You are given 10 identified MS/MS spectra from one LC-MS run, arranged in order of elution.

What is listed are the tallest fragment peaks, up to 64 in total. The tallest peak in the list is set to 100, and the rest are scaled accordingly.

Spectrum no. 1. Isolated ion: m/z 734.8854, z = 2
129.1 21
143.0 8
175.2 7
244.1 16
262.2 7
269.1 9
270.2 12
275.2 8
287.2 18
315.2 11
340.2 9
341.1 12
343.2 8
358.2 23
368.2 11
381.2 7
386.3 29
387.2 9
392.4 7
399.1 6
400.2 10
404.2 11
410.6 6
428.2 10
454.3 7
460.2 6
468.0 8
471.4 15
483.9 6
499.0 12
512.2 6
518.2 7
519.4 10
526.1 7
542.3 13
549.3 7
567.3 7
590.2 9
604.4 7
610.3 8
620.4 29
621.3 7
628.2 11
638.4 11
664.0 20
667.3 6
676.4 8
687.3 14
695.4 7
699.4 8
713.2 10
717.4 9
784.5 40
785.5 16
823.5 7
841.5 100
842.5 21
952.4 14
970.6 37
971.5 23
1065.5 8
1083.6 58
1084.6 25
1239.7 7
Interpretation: AASGVLEGPPADEKK, 0.99
Theoretical neutral mass: 1467.7569 Da
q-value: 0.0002
Protein match: Glucanase (Ccel_1249, B8I0N0)
Location: 390-404
Fragment annotation:
y1-H2O 129.1
b2 143.0
b4-NH3 270.2
y2 275.2
b4 287.2
a5 358.2
b5-H2O 368.2
b5 386.3
b5 13C 387.2
y3 404.2
a6 471.4
y4 519.4
y10++ 542.3
y5 590.2
b7-H2O 610.3
y12++ 620.4
y13++ 664.0
b8-H2O 667.3
y6 687.3
y14++ 699.4
y7 784.5
y7 13C 785.5
y8-H2O 823.5
y8 841.5
y8 13C 842.5
y9-H2O 952.4
y9 970.6
y9 13C 971.5
b12 1065.5
y10 1083.6
y10 13C 1084.6
y12 1239.7

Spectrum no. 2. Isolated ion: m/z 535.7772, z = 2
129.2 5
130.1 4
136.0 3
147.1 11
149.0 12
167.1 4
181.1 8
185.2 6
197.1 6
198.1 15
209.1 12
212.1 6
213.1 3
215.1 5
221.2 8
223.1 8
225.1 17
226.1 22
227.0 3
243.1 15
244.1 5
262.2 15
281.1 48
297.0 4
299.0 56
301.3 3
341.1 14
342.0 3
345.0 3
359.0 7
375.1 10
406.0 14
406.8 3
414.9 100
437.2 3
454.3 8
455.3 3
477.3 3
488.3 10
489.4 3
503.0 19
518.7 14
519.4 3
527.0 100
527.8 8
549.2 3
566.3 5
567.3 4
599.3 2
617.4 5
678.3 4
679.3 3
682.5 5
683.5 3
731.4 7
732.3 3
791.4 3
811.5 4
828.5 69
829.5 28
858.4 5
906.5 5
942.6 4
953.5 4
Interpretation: QNPNELLDK, 0.99
Theoretical neutral mass: 1069.5404 Da
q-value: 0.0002
Protein match: IMP dehydrogenase/GMP reductase (Ccel_0394, B8I5W2)
Location: 220-228
Fragment annotation:
y1-H2O 129.2
y1 147.1
a2 215.1
b2-H2O 225.1
b2-NH3 226.1
b2 243.1
y2 262.2
y3 375.1
y7++ 414.9
b4-NH3 437.2
b4 454.3
b4 13C 455.3
y4 488.3
y4 13C 489.4
p-H2O++ 527.0
b5-NH3 566.3
y5-H2O 599.3
y5 617.4
b6-H2O 678.3
y6 731.4
y6 13C 732.3
b7-H2O 791.4
y7-NH3 811.5
y7 828.5
y7 13C 829.5
b8-H2O 906.5
y8 942.6

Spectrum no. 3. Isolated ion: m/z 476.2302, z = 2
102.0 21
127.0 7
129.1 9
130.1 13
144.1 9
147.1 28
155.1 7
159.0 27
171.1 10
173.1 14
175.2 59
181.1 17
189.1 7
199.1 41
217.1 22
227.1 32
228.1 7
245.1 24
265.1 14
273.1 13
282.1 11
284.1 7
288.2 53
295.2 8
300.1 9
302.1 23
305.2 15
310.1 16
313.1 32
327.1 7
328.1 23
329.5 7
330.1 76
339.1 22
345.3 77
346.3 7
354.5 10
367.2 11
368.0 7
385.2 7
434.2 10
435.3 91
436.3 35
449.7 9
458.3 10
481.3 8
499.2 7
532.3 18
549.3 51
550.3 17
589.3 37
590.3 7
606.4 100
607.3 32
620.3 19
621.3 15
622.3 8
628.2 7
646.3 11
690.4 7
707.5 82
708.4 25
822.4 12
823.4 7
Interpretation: EDTGNFLR, 0.99
Theoretical neutral mass: 950.4458 Da
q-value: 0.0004
Protein match: PHP domain protein (Ccel_0818, B8I8G3)
Location: 227-234
Fragment annotation:
a1 102.0
y1 175.2
a2 217.1
b2-H2O 227.1
b2 245.1
y2 288.2
b3-H2O 328.1
y6++ 354.5
b4-H2O 385.2
y3 435.3
y3 13C 436.3
b5-H2O 499.2
y4-NH3 532.3
y4 549.3
y4 13C 550.3
y5 606.4
y5 13C 607.3
b6-H2O 646.3
y6-NH3 690.4
y6 707.5
y6 13C 708.4
y7 822.4
y7 13C 823.4

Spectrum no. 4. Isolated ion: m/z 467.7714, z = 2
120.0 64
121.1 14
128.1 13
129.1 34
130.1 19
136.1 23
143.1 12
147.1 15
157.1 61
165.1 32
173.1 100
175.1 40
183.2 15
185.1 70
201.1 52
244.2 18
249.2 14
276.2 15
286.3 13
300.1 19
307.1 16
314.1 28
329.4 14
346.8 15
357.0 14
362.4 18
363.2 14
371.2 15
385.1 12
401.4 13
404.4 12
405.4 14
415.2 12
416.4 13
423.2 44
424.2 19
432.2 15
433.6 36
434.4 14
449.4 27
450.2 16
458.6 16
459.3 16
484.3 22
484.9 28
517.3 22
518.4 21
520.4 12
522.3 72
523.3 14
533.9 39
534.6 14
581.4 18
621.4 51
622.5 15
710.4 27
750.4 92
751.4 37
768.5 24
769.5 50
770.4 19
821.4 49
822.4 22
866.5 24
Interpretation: LAEVVFTR, 0.99
Theoretical neutral mass: 933.5284 Da
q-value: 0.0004
Protein match: Protein translocase subunit SecE (secE, B8I5B3)
Location: 69-76
Fragment annotation:
imm F 120.0
a2 or y1-H2O 157.1
y1 175.1
b2 185.1
y2 276.2
b3 314.1
y3 423.2
y4 522.3
y4 13C 523.3
y5 621.4
y5 13C 622.5
y6 750.4
y6 13C 751.4
y7 821.4
y7 13C 822.4

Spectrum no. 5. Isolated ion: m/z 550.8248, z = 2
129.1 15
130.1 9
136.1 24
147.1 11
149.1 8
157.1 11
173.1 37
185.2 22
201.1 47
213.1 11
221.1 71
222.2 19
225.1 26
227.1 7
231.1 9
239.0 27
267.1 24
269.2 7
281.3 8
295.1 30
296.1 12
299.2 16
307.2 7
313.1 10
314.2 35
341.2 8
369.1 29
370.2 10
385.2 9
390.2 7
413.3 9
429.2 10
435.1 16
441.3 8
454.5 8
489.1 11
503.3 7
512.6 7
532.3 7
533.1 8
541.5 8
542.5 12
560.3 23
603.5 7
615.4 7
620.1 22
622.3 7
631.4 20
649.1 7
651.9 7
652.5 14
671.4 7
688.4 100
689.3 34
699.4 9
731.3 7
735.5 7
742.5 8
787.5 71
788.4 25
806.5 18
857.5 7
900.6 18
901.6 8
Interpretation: SLIVGAGINTR, 0.99
Theoretical neutral mass: 1099.6350 Da
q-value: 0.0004
Protein match: IMP dehydrogenase/GMP reductase (Ccel_0394, B8I5W2)
Location: 231-241
Fragment annotation:
y1-H2O 157.1
a2 173.1
b2 201.1
y6-H2O++ 307.2
b3 314.2
a4 or y8-H2O++ 385.2
y3 390.2
b4 413.3
y4 503.3
y5 560.3
y6 631.4
y7-NH3 671.4
y7 688.4
y7 13C 689.3
y8 787.5
y8 13C 788.4
y9 900.6
y9 13C 901.6

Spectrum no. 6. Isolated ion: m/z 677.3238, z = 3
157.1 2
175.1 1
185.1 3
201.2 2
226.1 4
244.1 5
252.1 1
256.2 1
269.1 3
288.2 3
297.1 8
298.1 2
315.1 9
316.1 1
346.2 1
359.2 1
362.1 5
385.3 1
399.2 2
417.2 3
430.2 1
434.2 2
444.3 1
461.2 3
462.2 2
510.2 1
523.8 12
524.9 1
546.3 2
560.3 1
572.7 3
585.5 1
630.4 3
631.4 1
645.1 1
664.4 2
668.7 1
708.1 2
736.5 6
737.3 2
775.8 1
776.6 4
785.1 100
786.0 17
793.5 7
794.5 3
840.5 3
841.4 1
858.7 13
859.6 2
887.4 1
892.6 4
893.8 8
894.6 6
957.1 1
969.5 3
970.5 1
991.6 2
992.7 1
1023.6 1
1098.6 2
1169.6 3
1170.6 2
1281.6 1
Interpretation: ENAFPGSGNLRPEDEELR, 0.99
Theoretical neutral mass: 2028.9501 Da
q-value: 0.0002
Fragment annotation:
b2-H2O 226.1
b2 244.1
y2 288.2
b3-H2O 297.1
b3 315.1
y3 417.2
y14+++ 523.8
y4 546.3
y13++ 736.5
y14++ 785.1
y15++ 858.7
y16++ 893.8
b10-H2O 969.5
b10-H2O 13C 970.5

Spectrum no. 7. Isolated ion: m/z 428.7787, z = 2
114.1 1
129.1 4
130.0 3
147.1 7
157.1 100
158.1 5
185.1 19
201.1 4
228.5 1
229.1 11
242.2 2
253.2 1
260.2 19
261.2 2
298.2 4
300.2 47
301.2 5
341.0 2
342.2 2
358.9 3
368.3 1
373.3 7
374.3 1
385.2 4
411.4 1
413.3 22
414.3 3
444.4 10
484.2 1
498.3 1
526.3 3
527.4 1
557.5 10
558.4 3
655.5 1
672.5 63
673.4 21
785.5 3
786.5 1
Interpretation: LADALLIK, 0.98
Theoretical neutral mass: 855.5430 Da
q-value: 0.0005
Protein match: TPR-repeat protein (MCON_3504, F4BWB4)
Location: 545-552
Fragment annotation:
y1-H2O 129.1
y1 147.1
a2 157.1
b2 185.1
y2-H2O 242.2
y2 260.2
b3 300.2
y3 373.3
y3 13C 374.3
b5 484.2
y5 557.5
y5 13C 558.4
y6 672.5
y6 13C 673.4

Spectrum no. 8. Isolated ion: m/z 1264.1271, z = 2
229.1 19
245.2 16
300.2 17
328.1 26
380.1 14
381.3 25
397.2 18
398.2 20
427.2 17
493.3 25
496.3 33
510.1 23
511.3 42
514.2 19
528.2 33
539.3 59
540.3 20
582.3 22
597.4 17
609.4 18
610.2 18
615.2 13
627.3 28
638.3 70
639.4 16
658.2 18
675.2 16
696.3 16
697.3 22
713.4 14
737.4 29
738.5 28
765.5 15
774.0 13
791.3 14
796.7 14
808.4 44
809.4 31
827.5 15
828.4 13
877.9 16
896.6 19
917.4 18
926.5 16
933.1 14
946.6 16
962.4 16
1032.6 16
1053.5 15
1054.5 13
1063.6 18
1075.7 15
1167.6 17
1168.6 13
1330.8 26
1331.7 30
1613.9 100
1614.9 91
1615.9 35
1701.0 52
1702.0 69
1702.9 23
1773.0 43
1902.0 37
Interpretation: ISVGGNVEASPSVYNNMAVVGTYAK, 0.99
Theoretical neutral mass: 2526.2424 Da
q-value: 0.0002
Protein match: Pyrrolo-quinoline quinone (Ccel_2464, B8I628)
Location: 573-597
Fragment annotation:
b3 300.2
y3 381.3
b6-H2O 510.1
b6-NH3 511.3
b6 528.2
y5 539.3
y5 13C 540.3
b7-H2O 609.4
b7 627.3
y6 638.3
y6 13C 639.4
y7 737.4
y8-NH3 791.3
y8 808.4
b9 827.5
b10-H2O 896.6
y10 1053.5
y11 1167.6
y11 13C 1168.6
y12 1330.8
y15 1613.9
y15 13C 1614.9
y16 1701.0

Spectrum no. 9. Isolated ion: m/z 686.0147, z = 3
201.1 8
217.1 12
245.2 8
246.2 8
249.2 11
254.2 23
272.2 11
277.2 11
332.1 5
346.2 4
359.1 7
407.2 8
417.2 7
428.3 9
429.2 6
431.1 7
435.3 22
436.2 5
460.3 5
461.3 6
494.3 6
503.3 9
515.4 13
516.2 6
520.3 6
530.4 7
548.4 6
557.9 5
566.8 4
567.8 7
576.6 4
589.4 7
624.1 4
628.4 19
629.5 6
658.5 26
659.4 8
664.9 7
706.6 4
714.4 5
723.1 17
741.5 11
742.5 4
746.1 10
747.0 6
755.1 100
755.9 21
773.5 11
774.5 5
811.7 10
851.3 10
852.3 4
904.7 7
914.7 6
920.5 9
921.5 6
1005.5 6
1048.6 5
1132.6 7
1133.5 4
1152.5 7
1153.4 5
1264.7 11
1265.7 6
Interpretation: ASIYIPFSEQM[+15.9949]DPTTLVK, 0.99
Theoretical neutral mass: 2055.0234 Da
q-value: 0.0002
Protein match: SLH domain-containing protein (Ccel_3398, B8I1Q1)
Location: 672-689
Fragment annotation:
y2 246.2
b3-H2O 254.2
b3 272.2
a4 407.2
b4-H2O 417.2
b4 435.3
b4 13C 436.2
y4 460.3
a5 520.3
b5-H2O 530.4
b5 548.4
y10++ 589.4
b6-NH3 628.4
b6-NH3 13C 629.5
y6 658.5
y6 13C 659.4
y12++ 706.6
y13-H2O++ 746.1
y13++ 755.1
y7 773.5
y14++ 811.7
y8 920.5
y8 13C 921.5
y9 1048.6
y11 1264.7

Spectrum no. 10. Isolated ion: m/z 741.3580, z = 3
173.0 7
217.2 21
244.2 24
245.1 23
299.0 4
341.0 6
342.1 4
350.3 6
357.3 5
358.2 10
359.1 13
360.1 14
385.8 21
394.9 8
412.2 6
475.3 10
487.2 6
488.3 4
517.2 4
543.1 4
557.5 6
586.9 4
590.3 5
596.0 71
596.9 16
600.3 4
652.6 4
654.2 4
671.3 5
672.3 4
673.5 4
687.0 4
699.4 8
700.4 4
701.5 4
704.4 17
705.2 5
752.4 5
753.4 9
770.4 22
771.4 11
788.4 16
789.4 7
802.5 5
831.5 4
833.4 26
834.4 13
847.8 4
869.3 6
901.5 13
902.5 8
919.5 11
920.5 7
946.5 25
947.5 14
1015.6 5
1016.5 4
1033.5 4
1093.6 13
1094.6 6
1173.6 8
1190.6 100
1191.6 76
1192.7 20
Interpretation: QMVSVATAMIPFLENDDANR, 0.99
Theoretical neutral mass: 2221.0507 Da
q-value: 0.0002
Protein match: DNA-directed RNA polymerase subunit beta (rpoB, B8I5N2)
Location: 636-655
Fragment annotation:
b3 359.1
y3 360.1
b8++ 394.9
y4 475.3
y5 590.3
y10++ 596.0
b7-H2O 699.4
y6 704.4
y6 13C 705.2
y13++ 753.4
b8-H2O 770.4
b8 788.4
b8 13C 789.4
y7 833.4
y7 13C 834.4
b9-H2O 901.5
b9-H2O 13C 902.5
b9 919.5
b9 13C 920.5
y8 946.5
y8 13C 947.5
y9 1093.6
y9 13C 1094.6
y10-NH3 1173.6
y10 1190.6
y10 13C 1191.6

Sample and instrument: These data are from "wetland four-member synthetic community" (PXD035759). A four-species synthetic wetland community (cellulolytic fermenter, sulfate reducer, hydrogenotrophic and acetoclastic methanogens) was grown on cellulose for 7 days, with or without daily sulfate addition, to study cross-feeding and the response to sulfate intrusion. Proteins were cut into peptides with trypsin. These are HCD spectra acquired on LTQ Orbitrap Elite. Expect fragment mass errors of up to 0.5 m/z.